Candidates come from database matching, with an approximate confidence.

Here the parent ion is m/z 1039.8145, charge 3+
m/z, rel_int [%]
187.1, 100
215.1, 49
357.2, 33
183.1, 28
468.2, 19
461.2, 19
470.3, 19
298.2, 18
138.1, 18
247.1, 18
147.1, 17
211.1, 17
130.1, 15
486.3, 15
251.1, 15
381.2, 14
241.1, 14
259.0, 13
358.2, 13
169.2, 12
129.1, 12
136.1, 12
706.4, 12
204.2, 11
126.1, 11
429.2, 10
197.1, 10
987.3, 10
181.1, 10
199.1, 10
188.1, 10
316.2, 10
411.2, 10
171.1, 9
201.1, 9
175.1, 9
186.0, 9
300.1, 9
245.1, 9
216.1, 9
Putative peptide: no reliable match
Observed mass: 3116.422 Da

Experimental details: This sample is of Mus musculus origin. Spectrometer: Orbitrap Fusion Lumos. MS2 resolution: low (0.5 m/z tolerance).